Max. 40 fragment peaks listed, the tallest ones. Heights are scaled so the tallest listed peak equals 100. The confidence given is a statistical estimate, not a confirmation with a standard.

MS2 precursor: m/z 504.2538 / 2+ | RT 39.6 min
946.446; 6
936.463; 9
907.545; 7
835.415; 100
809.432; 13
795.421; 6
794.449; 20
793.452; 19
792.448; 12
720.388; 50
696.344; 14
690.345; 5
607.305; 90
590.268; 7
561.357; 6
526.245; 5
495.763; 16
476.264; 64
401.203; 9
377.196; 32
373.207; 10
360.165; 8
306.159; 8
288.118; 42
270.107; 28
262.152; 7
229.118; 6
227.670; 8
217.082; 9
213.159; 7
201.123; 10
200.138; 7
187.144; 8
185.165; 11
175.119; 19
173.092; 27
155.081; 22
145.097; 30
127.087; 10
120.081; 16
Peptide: ATDLMVAMR - near certain, 99%
Molecular formula: C41H74N12O13S2; Calculated mass: 1006.4940 Da; Cleavages seen: 8 of 8; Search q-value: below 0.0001; Protein match: Calmodulin-like protein 4 (CALML4, Q96GE6); Taxon: Homo sapiens; Neutral mass: 1006.493 Da; Stretches of unproven order: none
Annotated peaks: y1 175.119, y2 306.159, y3 377.196, y4 476.264, y5 607.305, y6 720.388, y7 835.415, y8 936.463, b2 173.092, b3 288.118, b4 401.203, y3-17 360.165, b2-18 155.081, b3-18 270.107, a2 145.097, a4 373.207, int. DL-28 201.123, int. TD 217.082, int. DL 229.118

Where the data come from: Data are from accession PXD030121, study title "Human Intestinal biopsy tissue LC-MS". Sample: Homo sapiens. Experimental condition: material: colon biopsy tissue; clinical group: severe ulcerative colitis; treatment: none (no infliximab history). Digestion protease: trypsin. Which instrument and fragmentation? Orbitrap Exploris 480 and HCD.